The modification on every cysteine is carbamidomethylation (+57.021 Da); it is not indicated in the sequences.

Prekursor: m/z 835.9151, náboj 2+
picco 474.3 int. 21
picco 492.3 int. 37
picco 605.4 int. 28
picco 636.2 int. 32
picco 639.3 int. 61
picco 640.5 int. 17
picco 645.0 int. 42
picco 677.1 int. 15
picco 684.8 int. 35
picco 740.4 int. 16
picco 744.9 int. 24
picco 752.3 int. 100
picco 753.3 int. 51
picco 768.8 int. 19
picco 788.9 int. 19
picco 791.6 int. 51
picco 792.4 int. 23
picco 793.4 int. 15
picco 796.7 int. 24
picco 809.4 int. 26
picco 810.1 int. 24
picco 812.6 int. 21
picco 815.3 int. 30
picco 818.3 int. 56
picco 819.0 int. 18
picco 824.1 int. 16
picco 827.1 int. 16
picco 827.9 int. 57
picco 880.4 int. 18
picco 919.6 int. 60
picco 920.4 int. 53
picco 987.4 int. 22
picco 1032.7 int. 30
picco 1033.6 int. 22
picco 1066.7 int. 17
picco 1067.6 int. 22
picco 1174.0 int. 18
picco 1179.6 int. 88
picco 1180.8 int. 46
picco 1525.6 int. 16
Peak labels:
752.3	b7
1179.6	b11
639.3	b6
919.6	y8
827.9	prec-NH3²⁺
753.3	b7 iso1
791.6	y7
1180.8	b11 iso1
645.0	y11²⁺
492.3	y4
1032.7	y9
605.4	y5
744.9	y13²⁺
1033.6	y9 iso1
474.3	y4-H2O
880.4	b8
1066.7	b10
827.1	prec-H2O²⁺
Peptide call: (pyro)-QASIQQIQDAIDTEK
ID confidence: confident
Alternatives: -
Mods: cyclisation to pyroglutamate on the N-terminus
Elemental formula: C70H115N19O28
Calculated monoisotopic mass: 1669.8159 Da
Mass error: -0.1 ppm
Explained intensity: 59%
Bond coverage: 7 of 14
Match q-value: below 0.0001

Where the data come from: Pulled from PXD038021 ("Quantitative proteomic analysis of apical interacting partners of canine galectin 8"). The sample was obtained from Canis lupus familiaris. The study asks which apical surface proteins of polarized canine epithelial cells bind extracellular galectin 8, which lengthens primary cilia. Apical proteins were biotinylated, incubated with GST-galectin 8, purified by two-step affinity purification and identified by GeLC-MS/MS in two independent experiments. Recorded for this sample: treatment: GST-galectin 8 pull-down; extract: apical biotinylation and two-step affinity purification. The proteins were cleaved with trypsin. Recorded with CID fragmentation (instrument: LTQ Orbitrap Elite). Fragment m/z values are accurate only to about 0.5.